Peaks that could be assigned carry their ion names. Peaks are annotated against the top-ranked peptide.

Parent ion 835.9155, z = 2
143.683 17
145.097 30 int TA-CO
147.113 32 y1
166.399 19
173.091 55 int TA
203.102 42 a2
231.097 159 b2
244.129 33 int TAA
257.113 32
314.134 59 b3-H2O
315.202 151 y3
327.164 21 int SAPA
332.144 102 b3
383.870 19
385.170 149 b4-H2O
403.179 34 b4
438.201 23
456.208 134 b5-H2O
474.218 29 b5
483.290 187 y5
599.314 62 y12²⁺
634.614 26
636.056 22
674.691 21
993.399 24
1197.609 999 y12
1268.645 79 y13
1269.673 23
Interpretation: TETAAPETTQSAPAPAK (probable)
Modifications: none | Monoisotopic mass: 1669.8159 Da | Precursor error: +0.3 ppm | Intensity explained: 91% | Backbone bonds with an ion: 7 of 16 | Source protein: CUE domain-containing protein (CELE_Y71F9AL.9, Q9N4I3) | Position in protein: 81-97 | Measured neutral mass: 1669.816 Da | Order taken from the database: T1-E2, P6-A12, P13-A14, P15-A16

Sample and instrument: This one is from Caenorhabditis elegans. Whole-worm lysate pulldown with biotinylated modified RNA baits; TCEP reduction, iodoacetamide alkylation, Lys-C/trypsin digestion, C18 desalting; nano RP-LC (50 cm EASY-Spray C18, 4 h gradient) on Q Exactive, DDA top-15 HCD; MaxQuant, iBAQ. Experimental condition: material: whole worm lysate, RNA bait pulldown; time: gravid adult; medium: NGM plates with E. coli HB101. Digestion: trypsin. Acquired on Q Exactive. Fragments with a clear isotope pattern were recalculated as singly charged ions.